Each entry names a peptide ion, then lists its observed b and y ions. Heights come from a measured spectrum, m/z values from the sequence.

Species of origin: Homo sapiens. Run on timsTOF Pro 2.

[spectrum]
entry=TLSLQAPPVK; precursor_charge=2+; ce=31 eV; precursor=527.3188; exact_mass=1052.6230
        Mass          int   annotation
     302.171           68           b3
     343.234           24           y3
     415.255           87           b4
     440.287           64           y4
     511.324           46           y5
     614.351           38           b6
     639.382           72           y6
     752.466           38           y7
     839.499          100           y8
     952.583           94           y9

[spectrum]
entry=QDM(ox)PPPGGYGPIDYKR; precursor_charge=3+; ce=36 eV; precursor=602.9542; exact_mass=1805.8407
        Mass          int   annotation
     391.128           12           b3
     424.735           92         y7²⁺
     466.277           69           y3
     534.777           62         y9²⁺
     581.304           90           y4
     585.234           67           b5
     611.814           96        y11²⁺
     660.341           80        y12²⁺
     694.388           56           y5
     708.867           75        y13²⁺
     791.441           84           y6
     796.329           47           b8
     848.462          100           y7
     959.393           34           b9
    1011.526           40           y8
    1068.547           56           y9
    1125.569           80          y10
    1222.621           38          y11
    1319.674           70          y12

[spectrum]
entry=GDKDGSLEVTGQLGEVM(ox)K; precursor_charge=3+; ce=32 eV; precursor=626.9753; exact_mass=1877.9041
        Mass          int   annotation
     294.148           37           y2
     301.151           34           b3
     393.217           38           y3
     401.682           48         b8²⁺
     451.217           56         b9²⁺
     489.750           64         y9²⁺
     501.741           33        b10²⁺
     522.259           37           y4
     539.284           37        y10²⁺
     560.231           24           b6
     579.281           25           y5
     650.823           60        b13²⁺
     660.347           22        y12²⁺
     673.315           62           b7
     692.365           34           y6
     802.358           50           b8
     820.423           42           y7
     877.445          100           y8
     901.426           30           b9
     978.492           38           y9
    1002.474            5          b10
    1059.495           37          b11
    1077.561           17          y10
    1187.554           47          b12